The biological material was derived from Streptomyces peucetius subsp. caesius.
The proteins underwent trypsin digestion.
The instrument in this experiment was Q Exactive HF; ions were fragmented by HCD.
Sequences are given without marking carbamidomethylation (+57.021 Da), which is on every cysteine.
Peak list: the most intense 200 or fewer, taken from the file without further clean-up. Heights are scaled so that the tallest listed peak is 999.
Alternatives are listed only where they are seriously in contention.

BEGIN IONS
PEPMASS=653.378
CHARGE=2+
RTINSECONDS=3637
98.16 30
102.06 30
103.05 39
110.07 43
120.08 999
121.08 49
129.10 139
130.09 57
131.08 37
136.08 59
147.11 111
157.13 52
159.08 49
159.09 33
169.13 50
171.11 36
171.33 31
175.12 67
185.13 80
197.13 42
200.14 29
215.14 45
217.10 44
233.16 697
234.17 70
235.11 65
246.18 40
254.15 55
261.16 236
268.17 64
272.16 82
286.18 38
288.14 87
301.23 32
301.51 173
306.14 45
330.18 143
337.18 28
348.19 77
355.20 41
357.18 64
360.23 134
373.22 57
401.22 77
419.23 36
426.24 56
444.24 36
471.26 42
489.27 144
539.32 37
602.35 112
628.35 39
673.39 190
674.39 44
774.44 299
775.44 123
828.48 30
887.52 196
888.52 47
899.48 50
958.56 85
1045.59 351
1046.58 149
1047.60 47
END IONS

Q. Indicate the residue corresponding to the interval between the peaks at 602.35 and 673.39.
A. They sit 71.04 apart, and that matches alanine (A) (residue mass 71.04).

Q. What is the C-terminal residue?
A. Lysine, symbol K.

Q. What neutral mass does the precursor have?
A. It comes to 1304.741 Da, via (m/z − 1.00728) × 2.

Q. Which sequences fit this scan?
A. LFSALTALENVK
Reliability: almost certain, 99%

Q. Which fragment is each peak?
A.
* 102.06 = imm E
* 120.08 = imm F
* 121.08 = imm F M+1
* 129.10 = y1-H2O+
* 130.09 = y1-NH3+
* 131.08 = internal SA-CO
* 147.11 = y1+
* 157.13 = internal AL-CO
* 159.08 = internal SA
* 185.13 = internal AL
* 197.13 = internal LT-H2O
* 215.14 = internal LT
* 217.10 = internal FS-H2O
* 233.16 = a2+
* 234.17 = a2+ M+1
* 235.11 = internal FS
* 246.18 = y2+
* 254.15 = internal SAL-H2O
* 261.16 = b2+
* 268.17 = internal ALT-H2O
* 272.16 = internal SAL
* 286.18 = internal ALT
* 288.14 = internal FSA-H2O
* 306.14 = internal FSA
* 330.18 = b3-H2O+
* 348.19 = b3+
* 357.18 = internal LEN
* 360.23 = y3+
* 401.22 = b4-H2O+
* 419.23 = b4+
* 471.26 = y4-H2O+
* 489.27 = y4+
* 602.35 = y5+
* 673.39 = y6+
* 774.44 = y7+
* 775.44 = y7+ M+1
* 887.52 = y8+
* 888.52 = y8+ M+1
* 958.56 = y9+
* 1045.59 = y10+

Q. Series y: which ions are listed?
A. y1, y2, y3, y4, y5, y6, y7, y8, y9 and y10.

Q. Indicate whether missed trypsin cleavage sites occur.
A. Missed cleavages: none.

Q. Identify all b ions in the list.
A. b2, b3 and b4.